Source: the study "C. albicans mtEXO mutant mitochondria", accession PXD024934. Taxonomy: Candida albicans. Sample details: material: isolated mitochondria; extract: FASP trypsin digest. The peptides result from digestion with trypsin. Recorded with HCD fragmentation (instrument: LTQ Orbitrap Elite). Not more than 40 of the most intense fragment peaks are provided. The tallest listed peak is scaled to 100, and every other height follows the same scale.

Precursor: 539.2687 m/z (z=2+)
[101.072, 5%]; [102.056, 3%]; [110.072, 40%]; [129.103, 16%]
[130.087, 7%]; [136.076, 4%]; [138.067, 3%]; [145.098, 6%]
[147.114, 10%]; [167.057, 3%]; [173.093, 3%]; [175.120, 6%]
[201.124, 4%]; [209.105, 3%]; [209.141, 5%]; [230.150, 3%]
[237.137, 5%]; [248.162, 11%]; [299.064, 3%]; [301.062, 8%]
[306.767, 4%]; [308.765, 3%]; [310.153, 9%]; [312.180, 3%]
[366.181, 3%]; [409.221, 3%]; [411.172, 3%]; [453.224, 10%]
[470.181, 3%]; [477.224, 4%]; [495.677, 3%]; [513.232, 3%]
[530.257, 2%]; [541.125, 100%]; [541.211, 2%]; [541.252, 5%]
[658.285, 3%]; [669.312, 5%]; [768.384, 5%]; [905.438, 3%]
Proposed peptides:
  TAHVEYETK, probability 0.99
Error: +8.4 ppm | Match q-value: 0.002 | From protein: Elongation factor Tu (TUF1, Q5ABC3) | Measured neutral mass: 1076.523 Da | Cleavage: one end was not made by the enzyme
Fragment annotation: 102.056 [immonium E]; 110.072 [immonium H]; 129.103 [y1-H2O]; 130.087 [y1-NH3]; 136.076 [immonium Y]; 145.098 [a2]; 147.114 [y1]; 173.093 [b2]; 230.150 [y2-H2O]; 248.162 [y2]; 310.153 [b3]; 366.181 [internal HVE]; 409.221 [b4]; 453.224 [y7^2+]; 530.257 [precursor-H2O^2+]; 669.312 [y5]; 768.384 [y6]; 905.438 [y7]